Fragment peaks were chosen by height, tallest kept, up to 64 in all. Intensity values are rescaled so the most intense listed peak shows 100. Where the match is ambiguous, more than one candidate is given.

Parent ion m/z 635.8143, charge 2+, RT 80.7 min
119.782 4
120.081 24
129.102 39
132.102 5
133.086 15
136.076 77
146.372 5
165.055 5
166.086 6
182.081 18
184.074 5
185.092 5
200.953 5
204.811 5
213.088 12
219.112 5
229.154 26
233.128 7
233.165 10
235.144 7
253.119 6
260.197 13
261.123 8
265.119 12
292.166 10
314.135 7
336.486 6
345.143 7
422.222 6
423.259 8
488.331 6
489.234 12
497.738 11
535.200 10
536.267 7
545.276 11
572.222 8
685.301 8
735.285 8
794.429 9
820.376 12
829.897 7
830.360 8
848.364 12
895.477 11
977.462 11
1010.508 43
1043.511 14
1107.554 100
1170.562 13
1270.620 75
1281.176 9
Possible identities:
- YPDTEEIYKL (prob. 0.99)
Chemical formula: C59H87N11O20; Calculated monoisotopic mass: 1269.6129 Da; Precursor mass error: +0.9 ppm; Bond coverage: 8 of 9; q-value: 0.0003; Protein's organism: Homo sapiens
Ion assignments:
- y1, 132.102
- y2, 260.197
- y3, 423.259
- y6, 794.429
- y7, 895.477
- y8, 1010.508
- y9, 1107.554
- b2, 261.123
- b6, 735.285
- b7, 848.364
- y9-H2O++, 545.276
- b7-H2O, 830.360
- a2, 233.128
- a7, 820.376
- parent, 1270.620
- int(PD-CO), 185.092
- int(PD), 213.088
- int(YK), 292.166
- int(PDT), 314.135
- int(PDTEE), 572.222
- int(PDTEEI), 685.301
- Y immonium, 136.076

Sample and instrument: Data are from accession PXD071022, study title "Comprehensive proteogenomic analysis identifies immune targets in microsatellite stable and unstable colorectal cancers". The sample originates from Homo sapiens. Experimental condition: material: primary tumor tissue (large intestine); clinical group: colorectal adenocarcinoma; extract: HLA class I peptides (W6/32 immunoprecipitation). Sample preparation did not include digestion with a protease. Instrument for these spectra: Orbitrap Ascend.